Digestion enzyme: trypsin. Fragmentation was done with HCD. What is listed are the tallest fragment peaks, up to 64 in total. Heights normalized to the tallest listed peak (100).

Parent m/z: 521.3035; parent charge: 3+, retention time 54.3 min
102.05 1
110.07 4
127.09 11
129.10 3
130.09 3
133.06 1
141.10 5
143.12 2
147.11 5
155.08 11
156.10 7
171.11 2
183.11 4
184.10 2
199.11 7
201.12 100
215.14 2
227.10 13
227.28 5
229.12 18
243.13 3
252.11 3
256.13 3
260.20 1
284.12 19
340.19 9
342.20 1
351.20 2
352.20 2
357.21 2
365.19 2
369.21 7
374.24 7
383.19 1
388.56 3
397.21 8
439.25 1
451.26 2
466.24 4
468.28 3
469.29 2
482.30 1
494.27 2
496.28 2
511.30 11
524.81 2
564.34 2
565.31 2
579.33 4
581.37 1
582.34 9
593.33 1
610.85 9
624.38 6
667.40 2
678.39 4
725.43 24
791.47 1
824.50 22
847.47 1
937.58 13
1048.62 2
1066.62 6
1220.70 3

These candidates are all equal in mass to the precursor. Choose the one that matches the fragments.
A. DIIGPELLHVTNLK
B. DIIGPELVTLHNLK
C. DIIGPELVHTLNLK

B, peptide DIIGPELVTLHNLK.

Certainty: high
Identified fragments:
m/z 147.11: y1 +K
m/z 260.20: y2 +L
m/z 374.24: y3 +N
m/z 511.30: y4 +H
m/z 624.38: y5 +L
m/z 725.43: y6 +T
m/z 824.50: y7 +V
m/z 937.58: y8 +L
m/z 469.29: y8²⁺
m/z 1066.62: y9 +E
m/z 582.34: y10²⁺ +P
m/z 1220.70: y11 +G
m/z 610.85: y11²⁺
m/z 667.40: y12²⁺ +I
m/z 229.12: b2 +DI
m/z 342.20: b3 +I
m/z 496.28: b5 +GP
m/z 129.10: y1-H2O
m/z 130.09: y1-NH3
m/z 357.21: y3-NH3
m/z 494.27: y4-NH3
m/z 1048.62: y9-H2O
m/z 524.81: y9-H2O²⁺
m/z 201.12: a2
m/z 468.28: a5
m/z 127.09: GP-CO internal
m/z 143.12: IG-CO internal
m/z 155.08: GP internal
m/z 171.11: IG internal
m/z 199.11: PE-CO internal
m/z 215.14: TL internal
m/z 227.10: PE internal
m/z 243.13: EL internal
m/z 252.11: HN internal
m/z 284.12: GPE internal
m/z 340.19: PEL internal
m/z 352.20: TLH internal
m/z 365.19: LHN internal
m/z 397.21: IGPE internal
m/z 439.25: PELV internal
m/z 466.24: TLHN internal
m/z 102.05: immonium E
m/z 110.07: immonium H